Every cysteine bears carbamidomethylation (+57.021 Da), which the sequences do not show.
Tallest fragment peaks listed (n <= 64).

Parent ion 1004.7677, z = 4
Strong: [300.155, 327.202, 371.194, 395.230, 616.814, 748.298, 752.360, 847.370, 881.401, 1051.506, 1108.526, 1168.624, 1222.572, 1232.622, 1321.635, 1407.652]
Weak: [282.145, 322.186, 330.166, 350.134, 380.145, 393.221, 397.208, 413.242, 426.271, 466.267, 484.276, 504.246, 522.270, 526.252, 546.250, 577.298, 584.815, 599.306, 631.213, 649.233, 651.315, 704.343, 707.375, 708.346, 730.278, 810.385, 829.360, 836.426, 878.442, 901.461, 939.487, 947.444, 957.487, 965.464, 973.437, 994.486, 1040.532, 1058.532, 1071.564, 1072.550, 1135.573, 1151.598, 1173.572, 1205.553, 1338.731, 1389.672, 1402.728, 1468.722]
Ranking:
#1 EVALADGSTLTYDALVVGLGSVTAYFGIPGLEENSM[Oxidation]VLK: 90%
Modified residues: oxidation on M36
Calculated monoisotopic mass: 4015.0388 Da
Mass error: +0.7 ppm
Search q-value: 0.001
Source protein: NADH dehydrogenase-like protein YjlD (yjlD, P80861)
Organism: Bacillus subtilis
Observed mass: 4015.042 Da
Fragment matches:
  282.145 b3-H2O
  300.155 b3
  327.202 internal VGLG
  350.134 internal YDA
  371.194 internal ALAD
  380.145 internal TYD
  395.230 b4-H2O
  397.208 internal PGLE
  413.242 b4
  466.267 b5-H2O
  484.276 b5
  526.252 internal PGLEE
  584.815 y11-CH4SO^2
  599.306 b6
  616.814 y11^2
  707.375 y6
  836.426 y7
  901.461 y8-CH4SO
  939.487 b10-H2O
  947.444 y8-H2O
  957.487 b10
  965.464 y8
  1040.532 b11-H2O
  1058.532 b11
  1071.564 y10-CH4SO
  1135.573 y10
  1168.624 y11-CH4SO
  1232.622 y11
  1338.731 y13-CH4SO
  1389.672 b14-H2O
  1402.728 y13
  1407.652 b14

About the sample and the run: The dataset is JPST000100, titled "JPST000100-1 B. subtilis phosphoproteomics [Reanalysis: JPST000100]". Organism(s): Bacillus subtilis. Experimental condition: extract: phosphopeptide enrichment. Digested with trypsin. Spectra were acquired on TripleTOF 5600.